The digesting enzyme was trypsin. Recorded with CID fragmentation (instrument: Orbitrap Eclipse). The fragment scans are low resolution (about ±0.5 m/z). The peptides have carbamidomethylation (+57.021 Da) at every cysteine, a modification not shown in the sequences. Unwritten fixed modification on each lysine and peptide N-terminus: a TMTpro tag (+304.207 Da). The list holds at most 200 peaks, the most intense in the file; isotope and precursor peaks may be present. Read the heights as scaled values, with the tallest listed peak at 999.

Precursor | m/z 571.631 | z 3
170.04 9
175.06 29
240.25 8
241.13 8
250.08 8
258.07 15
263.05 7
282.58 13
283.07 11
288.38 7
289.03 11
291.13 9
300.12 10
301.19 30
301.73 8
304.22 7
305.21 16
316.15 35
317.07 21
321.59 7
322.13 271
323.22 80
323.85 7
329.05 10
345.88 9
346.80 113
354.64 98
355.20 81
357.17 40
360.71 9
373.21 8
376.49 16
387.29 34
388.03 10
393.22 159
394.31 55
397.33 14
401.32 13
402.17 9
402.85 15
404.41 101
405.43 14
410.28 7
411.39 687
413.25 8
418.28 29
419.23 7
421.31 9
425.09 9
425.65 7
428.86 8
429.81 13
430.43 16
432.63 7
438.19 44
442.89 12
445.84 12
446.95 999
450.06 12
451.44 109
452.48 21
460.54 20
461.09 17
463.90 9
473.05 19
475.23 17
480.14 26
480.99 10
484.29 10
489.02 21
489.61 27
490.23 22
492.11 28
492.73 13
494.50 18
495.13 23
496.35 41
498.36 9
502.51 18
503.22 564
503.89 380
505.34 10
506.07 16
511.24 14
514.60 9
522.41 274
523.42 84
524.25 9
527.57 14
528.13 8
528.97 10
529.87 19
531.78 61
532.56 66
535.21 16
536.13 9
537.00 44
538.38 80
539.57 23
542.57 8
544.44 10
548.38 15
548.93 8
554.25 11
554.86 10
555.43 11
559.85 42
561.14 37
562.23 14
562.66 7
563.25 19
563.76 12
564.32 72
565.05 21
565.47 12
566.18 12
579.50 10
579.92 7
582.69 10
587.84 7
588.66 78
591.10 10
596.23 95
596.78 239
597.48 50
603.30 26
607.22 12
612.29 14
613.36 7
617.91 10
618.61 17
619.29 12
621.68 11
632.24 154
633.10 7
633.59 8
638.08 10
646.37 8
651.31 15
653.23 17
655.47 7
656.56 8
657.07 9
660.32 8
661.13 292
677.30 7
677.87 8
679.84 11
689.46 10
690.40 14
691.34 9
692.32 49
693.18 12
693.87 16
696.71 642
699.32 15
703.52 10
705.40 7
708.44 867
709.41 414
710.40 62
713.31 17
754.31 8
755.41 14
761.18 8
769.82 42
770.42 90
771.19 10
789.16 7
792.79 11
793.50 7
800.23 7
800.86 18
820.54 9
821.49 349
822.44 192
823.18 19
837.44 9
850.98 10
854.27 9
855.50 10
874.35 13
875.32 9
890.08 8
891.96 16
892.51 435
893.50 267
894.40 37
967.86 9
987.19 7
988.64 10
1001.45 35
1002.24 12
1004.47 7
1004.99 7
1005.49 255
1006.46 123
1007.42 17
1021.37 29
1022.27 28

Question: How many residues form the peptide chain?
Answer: It contains 11 residues.

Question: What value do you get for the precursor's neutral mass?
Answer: Taking the proton mass 1.00728 off the m/z and then multiplying by 3 gives 1711.871 Da.

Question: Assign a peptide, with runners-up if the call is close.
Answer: VCQEAIWEAFR 0.99

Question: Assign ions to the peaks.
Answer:
y2	322.13
y5++	354.64
y3	393.22
y3 isotope	394.31
b1	404.41
b1 isotope	405.43
y6++	411.39
y7++ or b5++	446.95
b6++	503.22
y4	522.41
y4 isotope	523.42
b2	564.32
b7++	596.78
b8++	661.13
b3	692.32
b3 isotope	693.18
b9++	696.71
y5	708.44
y5 isotope	709.41
y6 or b4	821.49
y7 or b5	892.51
b6	1005.49
b6 isotope	1006.46